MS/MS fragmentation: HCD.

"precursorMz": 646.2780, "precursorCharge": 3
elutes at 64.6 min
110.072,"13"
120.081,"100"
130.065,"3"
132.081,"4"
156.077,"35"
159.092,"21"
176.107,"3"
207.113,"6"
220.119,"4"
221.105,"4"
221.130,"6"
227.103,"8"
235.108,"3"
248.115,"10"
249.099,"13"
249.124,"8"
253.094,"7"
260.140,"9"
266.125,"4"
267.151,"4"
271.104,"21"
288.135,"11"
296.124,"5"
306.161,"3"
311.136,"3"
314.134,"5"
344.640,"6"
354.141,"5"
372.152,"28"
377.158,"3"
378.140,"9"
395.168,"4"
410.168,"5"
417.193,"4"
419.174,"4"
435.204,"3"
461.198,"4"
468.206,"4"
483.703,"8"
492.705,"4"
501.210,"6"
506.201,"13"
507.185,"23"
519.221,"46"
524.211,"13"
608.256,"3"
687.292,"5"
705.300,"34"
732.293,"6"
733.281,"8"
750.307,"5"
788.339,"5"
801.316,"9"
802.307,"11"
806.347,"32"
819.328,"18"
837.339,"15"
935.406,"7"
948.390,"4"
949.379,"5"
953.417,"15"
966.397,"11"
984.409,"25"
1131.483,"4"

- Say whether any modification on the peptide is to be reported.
  No reportable modification.

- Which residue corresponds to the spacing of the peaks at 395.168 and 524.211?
  Delta = 129.043; match: glutamate (E) (residue mass 129.043).

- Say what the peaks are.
  156.077 → y1 +H
271.104 → y2 +D
372.152 → y3 +T
519.221 → y4 +F
705.300 → y5 +W
806.347 → y6 +T
953.417 → y7 +F
266.125 → b2 +QH
395.168 → b3 +E
524.211 → b4 +E
311.136 → b5++ +P
750.307 → b6 +E
837.339 → b7 +S
419.174 → b7++
984.409 → b8 +F
492.705 → b8++
1131.483 → b9 +F
253.094 → y2-H2O
354.141 → y3-H2O
501.210 → y4-H2O
687.292 → y5-H2O
788.339 → y6-H2O
935.406 → y7-H2O
468.206 → y7-H2O++
248.115 → b2-H2O
249.099 → b2-NH3
377.158 → b3-H2O
378.140 → b3-NH3
506.201 → b4-H2O
507.185 → b4-NH3
732.293 → b6-H2O
733.281 → b6-NH3
819.328 → b7-H2O
410.168 → b7-H2O++
966.397 → b8-H2O
483.703 → b8-H2O++
608.256 → b10-NH3++
207.113 → SF-CO internal
221.130 → FT-CO internal
227.103 → EP internal
235.108 → SF internal
249.124 → FT internal
260.140 → TW-CO internal
288.135 → TW internal
296.124 → PES-H2O internal
314.134 → PES internal
417.193 → FTW-H2O internal
435.204 → FTW internal
110.072 → imm(H)
120.081 → imm(F)
159.092 → imm(W)

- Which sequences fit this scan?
    QHEEPESFFTWFTDH (prob. 99%)

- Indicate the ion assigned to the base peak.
  Ion imm(F) is the peak at m/z 120.081: the immonium ion of phenylalanine.